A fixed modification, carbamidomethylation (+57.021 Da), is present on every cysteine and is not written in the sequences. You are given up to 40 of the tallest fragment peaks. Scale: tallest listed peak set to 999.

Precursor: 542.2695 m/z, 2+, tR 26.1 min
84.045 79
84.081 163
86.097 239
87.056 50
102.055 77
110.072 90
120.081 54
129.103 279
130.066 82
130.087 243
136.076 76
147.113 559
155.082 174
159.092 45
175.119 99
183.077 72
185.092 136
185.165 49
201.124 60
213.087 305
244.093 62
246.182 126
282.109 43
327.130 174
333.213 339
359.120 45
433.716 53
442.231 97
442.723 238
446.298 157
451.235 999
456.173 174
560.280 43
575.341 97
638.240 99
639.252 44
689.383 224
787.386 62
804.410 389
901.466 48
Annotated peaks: 147.113 = y1; 246.182 = y2; 333.213 = y3; 446.298 = y4; 575.341 = y5; 689.383 = y6; 804.410 = y7; 901.466 = y8; 451.235 = y8++; 183.077 = b2; 638.240 = b6; 129.103 = y1-H2O; 130.087 = y1-NH3; 787.386 = y7-NH3; 442.231 = y8-H2O++; 442.723 = y8-NH3++; 84.045 = a1; 155.082 = a2; 185.092 = internal PD-CO; 201.124 = internal IS; 213.087 = internal PD; 244.093 = internal NE; 327.130 = internal PDN; 359.120 = internal DNE; 456.173 = internal PDNE; 84.081 = imm(K-NH3); 86.097 = imm(L/I); 87.056 = imm(N); 102.055 = imm(E)
Matches:
- (-17.03)-QAPDNEISVK	0.99
Modifications: cyclisation to pyroglutamate on the N-terminus | Chemical formula: C46H74N12O18 | Calculated mass: 1082.5244 Da | Mass error: +0.0 ppm | Explained intensity: 89% | Bonds covered: 8 of 9 | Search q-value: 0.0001 | Organism: Mus musculus | Measured neutral mass: 1082.524 Da | Residues whose order the peaks leave open: Q1-A2

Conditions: Taxon: Mus musculus. Streptavidin bead pull-down of biotinylated proteins from TurboID-MFN2 expressing cells; LC-MS/MS on Q Exactive. Sample details: strain: B16F10; material: cells; genotype: stable expression of TurboID-MFN2; extract: streptavidin pull-down of biotinylated proteins. Proteolysis was carried out with trypsin. Instrument used: Q Exactive. Fragmentation used: HCD.